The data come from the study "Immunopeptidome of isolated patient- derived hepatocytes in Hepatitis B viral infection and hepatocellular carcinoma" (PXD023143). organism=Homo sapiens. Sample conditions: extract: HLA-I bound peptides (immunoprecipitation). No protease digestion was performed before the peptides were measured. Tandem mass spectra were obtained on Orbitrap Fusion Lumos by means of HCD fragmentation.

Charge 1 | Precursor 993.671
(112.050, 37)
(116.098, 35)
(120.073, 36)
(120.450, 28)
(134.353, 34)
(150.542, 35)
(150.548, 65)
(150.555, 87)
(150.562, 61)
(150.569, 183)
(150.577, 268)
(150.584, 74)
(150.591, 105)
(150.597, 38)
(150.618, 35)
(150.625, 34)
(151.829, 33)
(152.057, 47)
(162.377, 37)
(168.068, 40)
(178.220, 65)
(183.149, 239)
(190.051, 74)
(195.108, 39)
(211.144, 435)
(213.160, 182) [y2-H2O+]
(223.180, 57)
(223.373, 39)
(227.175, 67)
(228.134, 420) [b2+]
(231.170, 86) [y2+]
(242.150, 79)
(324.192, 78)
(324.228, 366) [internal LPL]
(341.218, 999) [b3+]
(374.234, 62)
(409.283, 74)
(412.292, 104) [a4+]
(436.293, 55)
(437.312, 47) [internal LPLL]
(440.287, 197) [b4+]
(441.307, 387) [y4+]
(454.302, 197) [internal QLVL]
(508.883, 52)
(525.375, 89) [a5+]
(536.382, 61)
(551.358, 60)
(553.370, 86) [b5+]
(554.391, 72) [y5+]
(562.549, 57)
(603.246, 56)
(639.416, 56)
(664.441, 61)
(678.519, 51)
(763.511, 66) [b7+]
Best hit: VQLVLPLLV (0.99)
Chemical formula: C49H88N10O11
Calculated monoisotopic mass: 992.6634 Da
Matched intensity: 51%
Bonds covered: 5 of 8
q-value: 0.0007
Protein match: Chondroitin sulfate glucuronyltransferase (CHPF2, Q9P2E5)
Position in protein: 489-497
Taxon: Homo sapiens